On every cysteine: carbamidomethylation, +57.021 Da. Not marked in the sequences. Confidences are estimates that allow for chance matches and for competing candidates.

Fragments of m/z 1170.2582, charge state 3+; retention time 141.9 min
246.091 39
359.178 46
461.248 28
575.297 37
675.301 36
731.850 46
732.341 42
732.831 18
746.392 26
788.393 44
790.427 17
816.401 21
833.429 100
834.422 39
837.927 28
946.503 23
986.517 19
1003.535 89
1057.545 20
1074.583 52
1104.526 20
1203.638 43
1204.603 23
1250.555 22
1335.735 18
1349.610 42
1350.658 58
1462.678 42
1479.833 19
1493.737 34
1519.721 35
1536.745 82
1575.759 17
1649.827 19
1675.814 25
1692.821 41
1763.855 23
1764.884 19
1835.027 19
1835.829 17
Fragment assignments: y4 (461.248) | y5 (575.297) | y6 (746.392) | y7 (833.429) | y8 (946.503) | y9 (1003.535) | y10 (1074.583) | y12 (1350.658) | y14 (1536.745) | y16 (1692.821) | y17 (1763.855) | b2 (246.091) | b3 (359.178) | b14 (1462.678) | b15 (1575.759) | y7-NH3 (816.401) | y9-NH3 (986.517) | y10-NH3 (1057.545) | y13-NH3++ (731.850) | y14-NH3 (1519.721) | y16-NH3 (1675.814) | y16-H2O++ (837.927)
Proposed peptide: NMITGTSQADCAVLIVAAGVGEFEAGISK(carb)NGQTR
Reliability: tentative, 40%
Competing matches: none found

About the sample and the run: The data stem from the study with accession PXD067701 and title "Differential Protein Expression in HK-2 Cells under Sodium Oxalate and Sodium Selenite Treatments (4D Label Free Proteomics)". Sample: Homo sapiens. Protein cleavage by trypsin. Acquisition: HCD on Q Exactive.